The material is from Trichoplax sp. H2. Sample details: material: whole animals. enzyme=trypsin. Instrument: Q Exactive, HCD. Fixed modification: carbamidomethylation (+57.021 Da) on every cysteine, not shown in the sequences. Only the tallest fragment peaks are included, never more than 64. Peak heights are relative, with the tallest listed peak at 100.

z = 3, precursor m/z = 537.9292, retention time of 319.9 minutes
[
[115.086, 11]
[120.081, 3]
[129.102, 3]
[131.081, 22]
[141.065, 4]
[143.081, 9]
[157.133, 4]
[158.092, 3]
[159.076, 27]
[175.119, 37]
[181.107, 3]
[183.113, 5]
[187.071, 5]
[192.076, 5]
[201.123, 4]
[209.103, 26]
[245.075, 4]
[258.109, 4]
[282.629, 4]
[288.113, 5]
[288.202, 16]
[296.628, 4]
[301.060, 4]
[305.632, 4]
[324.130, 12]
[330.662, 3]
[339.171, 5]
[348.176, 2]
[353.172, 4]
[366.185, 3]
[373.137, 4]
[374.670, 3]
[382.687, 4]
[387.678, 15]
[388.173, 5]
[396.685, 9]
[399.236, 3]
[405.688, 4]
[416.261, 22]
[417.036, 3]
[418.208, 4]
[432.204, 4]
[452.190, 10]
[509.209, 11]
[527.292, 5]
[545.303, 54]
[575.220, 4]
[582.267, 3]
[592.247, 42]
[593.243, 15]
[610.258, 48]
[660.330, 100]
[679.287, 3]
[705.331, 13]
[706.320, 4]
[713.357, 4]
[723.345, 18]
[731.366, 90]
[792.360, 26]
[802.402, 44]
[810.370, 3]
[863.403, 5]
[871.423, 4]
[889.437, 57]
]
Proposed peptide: AHDQGTLSAADEQLR 0.99
Modified residues: none | Chemical formula: C65H106N22O26 | Monoisotopic mass: 1610.7649 Da | Precursor mass error: +0.6 ppm | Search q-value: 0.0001 | Protein: Metallo-beta-lactamase domain-containing protein (TRIADDRAFT_37642, B3RTI2) | Protein positions: 490-504 | Neutral mass: 1610.766 Da
Matched peaks: 175.119 (y1); 288.202 (y2); 416.261 (y3); 545.303 (y4); 660.330 (y5); 731.366 (y6); 366.185 (y6++); 802.402 (y7); 889.437 (y8); 209.103 (b2); 324.130 (b3); 452.190 (b4); 509.209 (b5); 610.258 (b6); 305.632 (b6++); 723.345 (b7); 810.370 (b8); 405.688 (b8++); 158.092 (y1-NH3); 399.236 (y3-NH3); 527.292 (y4-H2O); 713.357 (y6-H2O); 871.423 (y8-H2O); 592.247 (b6-H2O); 296.628 (b6-H2O++); 705.331 (b7-H2O); 706.320 (b7-NH3); 353.172 (b7-H2O++); 792.360 (b8-H2O); 396.685 (b8-H2O++); 863.403 (b9-H2O); 432.204 (b9-H2O++); 181.107 (a2); 115.086 (internal-AA-CO); 131.081 (internal-GT-CO); 141.065 (internal-GT-H2O); 143.081 (internal-AA); 159.076 (internal-GT); 183.113 (internal-LS-H2O); 187.071 (internal-AD); 201.123 (internal-LS); 245.075 (internal-DE); 258.109 (internal-EQ); 373.137 (internal-DEQ)